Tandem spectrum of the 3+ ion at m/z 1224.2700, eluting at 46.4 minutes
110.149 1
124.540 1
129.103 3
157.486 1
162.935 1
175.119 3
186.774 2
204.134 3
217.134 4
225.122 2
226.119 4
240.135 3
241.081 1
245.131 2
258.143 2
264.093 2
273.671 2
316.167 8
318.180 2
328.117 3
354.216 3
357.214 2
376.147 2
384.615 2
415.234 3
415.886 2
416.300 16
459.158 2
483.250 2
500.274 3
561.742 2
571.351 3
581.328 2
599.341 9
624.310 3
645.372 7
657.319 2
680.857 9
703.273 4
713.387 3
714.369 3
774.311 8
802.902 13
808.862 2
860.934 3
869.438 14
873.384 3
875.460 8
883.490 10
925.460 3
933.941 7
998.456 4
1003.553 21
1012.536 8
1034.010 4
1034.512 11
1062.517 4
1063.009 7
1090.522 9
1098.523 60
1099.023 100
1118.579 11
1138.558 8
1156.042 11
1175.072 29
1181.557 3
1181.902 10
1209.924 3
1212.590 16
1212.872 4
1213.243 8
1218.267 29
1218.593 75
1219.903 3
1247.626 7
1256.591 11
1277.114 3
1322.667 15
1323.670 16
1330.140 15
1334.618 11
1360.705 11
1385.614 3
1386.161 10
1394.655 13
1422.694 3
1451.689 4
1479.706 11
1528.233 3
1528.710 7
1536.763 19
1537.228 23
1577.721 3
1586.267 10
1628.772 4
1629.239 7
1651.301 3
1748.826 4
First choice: KELEVNGIEFYPQKEFDEDLEDKTENDKIR - confident
Precursor mass error: +5.3 ppm
Cleavages seen: 21 of 29
Source protein: Neuronal-specific septin-3 (SEPTIN3, Q9UH03)
Location: 226-255
Taxon: Homo sapiens
Fragment annotation: y1 175.12, y3 416.30, y5 645.37, y7 875.46, y8 1003.55, y9 1118.58, y10 1247.63, y10++ 624.31, y11 1360.71, y11++ 680.86, y13++ 802.90, y15++ 933.94, y16++ 998.46, y17++ 1062.52, y19++ 1175.07, y20++ 1256.59, y21++ 1330.14, y22++ 1394.66, y24++ 1479.71, y26++ 1586.27, y28+++ 1138.56, b2 258.14, b4 500.27, b5 599.34, b6 713.39, b8 883.49, b9 1012.54, b11 1322.67, b17++ 1034.01, b18++ 1098.52, b19++ 1156.04, b20++ 1212.59, b21++ 1277.11, b22++ 1334.62, b29++ 1748.83, y22-NH3++ 1386.16, y25-NH3++ 1528.23, b2-H2O 240.14, b4-NH3 483.25, b5-H2O 581.33, precursor-H2O+++ 1218.27, precursor-NH3+++ 1218.59, int PQ 226.12, int PQK 354.22, int DKI 357.21, b17++ 13C 1034.51, b18++ 13C 1099.02, b11 13C 1323.67

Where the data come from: The sample was sourced from Homo sapiens. Proteins were digested with trypsin. Fragmentation by HCD.